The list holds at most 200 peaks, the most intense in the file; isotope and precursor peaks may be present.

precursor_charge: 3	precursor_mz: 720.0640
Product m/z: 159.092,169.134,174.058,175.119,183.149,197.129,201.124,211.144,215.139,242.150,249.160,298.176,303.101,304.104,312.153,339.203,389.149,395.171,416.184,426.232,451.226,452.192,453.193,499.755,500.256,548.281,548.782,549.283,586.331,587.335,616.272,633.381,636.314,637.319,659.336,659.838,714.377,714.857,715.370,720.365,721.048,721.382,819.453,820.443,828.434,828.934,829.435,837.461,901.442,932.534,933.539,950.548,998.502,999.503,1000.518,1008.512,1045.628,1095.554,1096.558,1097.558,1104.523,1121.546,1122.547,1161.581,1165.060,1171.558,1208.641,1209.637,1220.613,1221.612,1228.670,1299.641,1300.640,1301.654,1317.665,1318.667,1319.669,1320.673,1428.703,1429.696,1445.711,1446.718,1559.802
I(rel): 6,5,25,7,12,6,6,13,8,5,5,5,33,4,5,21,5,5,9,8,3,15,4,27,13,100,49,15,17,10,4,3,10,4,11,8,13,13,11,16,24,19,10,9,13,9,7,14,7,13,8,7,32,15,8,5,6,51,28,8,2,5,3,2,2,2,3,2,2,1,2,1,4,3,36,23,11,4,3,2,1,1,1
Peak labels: y11^2 at 548.281, y11 at 1095.554, y11^2 iso1 at 548.782, y10 at 998.502, y11 iso1 at 1096.558, y10^2 at 499.755, y10 iso1 at 999.503, b4-NH3 at 452.192, y11^2 iso2 at 549.283, b8 at 837.461, b9-H2O at 932.534, y10^2 iso1 at 500.256, internal-LP at 211.144, internal-LP-CO at 183.149, b6-NH3 at 636.314, b8-H2O at 819.453, b8-NH3 at 820.443, y11 iso2 at 1097.558, b9-H2O iso1 at 933.539, y9 at 901.442, b9 at 950.548, y1 at 175.119, b10-H2O at 1045.628, imm(W) at 159.092, internal-SL at 201.124, internal-GLA at 242.150, b3-NH3 at 395.171, b4-NH3 iso1 at 453.193, b6-NH3 iso1 at 637.319, y9^2 at 451.226, y12 at 1208.641, y12 iso1 at 1209.637
Likeliest peptide: QPWGLAALLLPPGSGHTSLSR
P(correct): 0.90
Elemental formula: C98H156N28O27 | Mass error: +0.3 ppm | Share of listed intensity explained: 53% | Bond coverage: 6 of 20 | Protein: Poly(A) RNA polymerase, mitochondrial (Mtpap, Q9D0D3) | Location: 526-546 | Measured neutral mass: 2157.170 Da | Order not shown by the fragments: Q1-L8, G13-S20

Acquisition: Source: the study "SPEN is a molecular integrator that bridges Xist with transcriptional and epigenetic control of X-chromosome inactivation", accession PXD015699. The biological material was derived from Mus musculus. The study asks how the Xist-binding protein SPEN mediates gene silencing during X-chromosome loss of activity in mouse embryos and embryonic stem cells. Proteomics after GFP-trap pull-down from nuclear extracts was used to identify protein partners of SPEN's SPOC domain. Nuclear extracts from 50 million cells, sonication and Benzonase digestion, overnight GFP-trap magnetic agarose immunoprecipitation, five washes. Experimental condition: material: nuclear extract; extract: GFP-trap immunoprecipitate. Peptides were generated by digestion with trypsin. Instrument = Q Exactive HF-X; fragmentation = HCD.